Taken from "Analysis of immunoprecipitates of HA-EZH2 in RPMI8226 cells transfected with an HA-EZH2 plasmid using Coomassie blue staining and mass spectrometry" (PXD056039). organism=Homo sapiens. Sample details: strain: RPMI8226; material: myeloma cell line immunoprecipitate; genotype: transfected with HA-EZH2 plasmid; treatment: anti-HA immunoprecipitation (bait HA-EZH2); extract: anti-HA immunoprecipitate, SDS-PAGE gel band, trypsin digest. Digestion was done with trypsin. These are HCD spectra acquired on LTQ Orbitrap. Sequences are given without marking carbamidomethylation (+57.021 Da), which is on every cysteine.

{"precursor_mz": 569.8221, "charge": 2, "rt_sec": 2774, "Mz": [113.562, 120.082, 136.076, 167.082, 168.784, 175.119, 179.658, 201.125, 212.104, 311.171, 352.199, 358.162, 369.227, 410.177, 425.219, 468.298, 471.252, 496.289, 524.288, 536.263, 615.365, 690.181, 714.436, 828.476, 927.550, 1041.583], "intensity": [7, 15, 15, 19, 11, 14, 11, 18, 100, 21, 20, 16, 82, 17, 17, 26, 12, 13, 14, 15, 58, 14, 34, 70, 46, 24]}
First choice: PNVNVFVPPR
Match probability: 99%
Molecular formula: C53H83N15O13 | Calculated mass: 1137.6295 Da | Intensity explained: 78%
Labelled peaks: 120.082 [imm F], 175.119 [y1], 212.104 [b2], 311.171 [b3], 352.199 [y3-NH3], 369.227 [y3], 425.219 [b4], 468.298 [y4], 496.289 [a5], 524.288 [b5], 615.365 [y5], 714.436 [y6], 828.476 [y7], 927.550 [y8], 1041.583 [y9]